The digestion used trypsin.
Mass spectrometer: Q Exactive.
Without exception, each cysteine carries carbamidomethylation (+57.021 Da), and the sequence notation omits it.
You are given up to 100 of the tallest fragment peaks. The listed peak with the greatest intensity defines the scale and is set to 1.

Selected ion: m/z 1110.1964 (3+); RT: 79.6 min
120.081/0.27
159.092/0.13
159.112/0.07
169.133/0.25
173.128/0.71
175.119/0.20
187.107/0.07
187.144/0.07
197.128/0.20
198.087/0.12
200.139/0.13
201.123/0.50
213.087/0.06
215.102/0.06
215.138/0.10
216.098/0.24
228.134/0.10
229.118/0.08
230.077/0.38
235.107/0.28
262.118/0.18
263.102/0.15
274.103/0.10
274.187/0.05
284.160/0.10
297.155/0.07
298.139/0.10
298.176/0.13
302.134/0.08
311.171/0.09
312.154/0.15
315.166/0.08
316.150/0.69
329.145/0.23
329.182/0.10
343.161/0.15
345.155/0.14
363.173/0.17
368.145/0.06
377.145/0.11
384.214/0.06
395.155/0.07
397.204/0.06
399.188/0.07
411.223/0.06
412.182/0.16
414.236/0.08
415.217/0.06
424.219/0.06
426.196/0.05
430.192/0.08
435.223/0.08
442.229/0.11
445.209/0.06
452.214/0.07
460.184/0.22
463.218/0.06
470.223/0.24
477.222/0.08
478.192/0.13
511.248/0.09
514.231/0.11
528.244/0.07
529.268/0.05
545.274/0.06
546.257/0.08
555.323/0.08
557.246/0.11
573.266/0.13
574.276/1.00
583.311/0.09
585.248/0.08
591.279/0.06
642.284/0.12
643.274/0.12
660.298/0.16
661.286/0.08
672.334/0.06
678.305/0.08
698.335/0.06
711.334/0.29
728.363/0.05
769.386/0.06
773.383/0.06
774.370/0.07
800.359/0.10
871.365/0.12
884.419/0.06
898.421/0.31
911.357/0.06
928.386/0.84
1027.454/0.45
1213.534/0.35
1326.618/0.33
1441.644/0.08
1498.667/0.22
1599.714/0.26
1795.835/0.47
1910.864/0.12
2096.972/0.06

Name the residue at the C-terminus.
R = arginine.

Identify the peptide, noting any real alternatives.
  SLDFNTLVDNISVDPVTGDLWVGCHPNGMR (confidence 99%)

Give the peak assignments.
y5+ at 574.28, y8+ at 928.39, a2+ at 173.13, b3+ at 316.15, b2+ at 201.12, y16+ at 1795.84, y9+ at 1027.45, internal DN at 230.08, y10+ at 1213.53, y11+ at 1326.62, y16++ at 898.42, y6+ at 711.33, internal DF-CO at 235.11, immonium F at 120.08, y14+ at 1599.71, internal PV-CO at 169.13, internal NT at 216.10, internal PVTGD at 470.22, internal VDN at 329.15, y13+ at 1498.67, y1+ at 175.12, internal PV at 197.13, internal FN at 262.12, b6-H2O+ at 660.30, internal DF at 263.10, internal VDP at 312.15, internal DNI at 343.16, internal DFNT at 478.19, internal NI-CO at 200.14, internal PVT at 298.18, immonium W at 159.09, internal NT-H2O at 198.09, y7+ at 871.37, y17+ at 1910.86, internal DFN at 377.15, y9++ at 514.23, internal LVDN at 442.23, y5-NH3+ at 557.25, y14++ at 800.36, internal NI at 228.13, internal TGD at 274.10, b3-H2O+ at 298.14, internal TL at 215.14, internal NTL at 329.18, internal NTL-H2O at 311.17, internal PVTGDL at 583.31, internal LD at 229.12, internal NISV at 414.24, b6-NH3+ at 661.29, internal SVD at 302.13, internal NIS at 315.17, y4+ at 477.22, internal DNIS at 430.19, b6+ at 678.31, a4+ at 435.22, y12+ at 1441.64, internal SVDP at 399.19, internal NIS-H2O at 297.16, internal SV-CO at 159.11, internal SV at 187.11, internal TL-CO at 187.14, b7-NH3+ at 774.37, b4-H2O+ at 445.21, y8-NH3+ at 911.36, internal VDPV at 411.22, y19+ at 2096.97, internal VD at 215.10, internal DP at 213.09, b7-H2O+ at 773.38, b4+ at 463.22, internal ISVD at 415.22

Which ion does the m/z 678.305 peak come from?
Ion: b6+. m/z: 678.305. Corresponds to the first 6 residues (SLDFNT), charge 1+.